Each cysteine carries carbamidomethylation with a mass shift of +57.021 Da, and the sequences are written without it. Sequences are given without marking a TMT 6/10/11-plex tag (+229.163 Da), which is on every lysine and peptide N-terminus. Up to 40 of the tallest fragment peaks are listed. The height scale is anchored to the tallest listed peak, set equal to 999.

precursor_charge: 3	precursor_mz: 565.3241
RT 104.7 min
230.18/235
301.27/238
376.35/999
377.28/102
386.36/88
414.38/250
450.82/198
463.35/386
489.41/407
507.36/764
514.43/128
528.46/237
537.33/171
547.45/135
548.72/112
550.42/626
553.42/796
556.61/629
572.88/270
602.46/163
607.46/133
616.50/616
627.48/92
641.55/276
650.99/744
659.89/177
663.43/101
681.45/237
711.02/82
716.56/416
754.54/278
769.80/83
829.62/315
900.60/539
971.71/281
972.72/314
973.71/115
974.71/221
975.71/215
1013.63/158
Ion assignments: 376.35 (y1), 377.28 (y1 iso1), 386.36 (b6^2+), 450.82 (b7^2+), 463.35 (y2), 507.36 (b8^2+), 528.46 (a3), 550.42 (y3), 572.88 (b9^2+), 607.46 (b10-18^2+), 616.50 (b10^2+), 627.48 (b4), 650.99 (b11-18^2+), 659.89 (b11^2+), 663.43 (y4-18), 681.45 (y4), 754.54 (b6-17), 900.60 (b7), 1013.63 (b8)
Peptide candidates:
1) NLVASGELMSSK | 99%
PTMs: only the fixed ones
Calculated mass: 1692.9486 Da
Precursor mass error: +1.1 ppm
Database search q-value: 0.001
Species: Homo sapiens
Observed mass: 1692.950 Da
Residues whose order the peaks leave open: N1-A4, S5-G6

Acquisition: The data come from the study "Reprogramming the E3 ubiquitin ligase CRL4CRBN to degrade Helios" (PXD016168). Sample species: Homo sapiens. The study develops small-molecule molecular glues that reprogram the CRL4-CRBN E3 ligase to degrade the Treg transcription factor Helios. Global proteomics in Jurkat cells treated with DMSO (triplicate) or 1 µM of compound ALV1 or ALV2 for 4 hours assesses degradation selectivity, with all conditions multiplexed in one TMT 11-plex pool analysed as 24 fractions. Experimental condition: run type: fraction series; strain: Jurkat; material: cells; health: T-cell acute lymphoblastic leukemia cell line; time: 4 hours; tmt channels: vehicle (DMSO) x3, ALV1 1 µM, ALV2 1 µM; fraction: 21. Proteolysis was carried out with trypsin. Instrument used: Orbitrap Fusion Lumos. Fragmentation used: CID. MS2 resolution: low (0.5 m/z tolerance).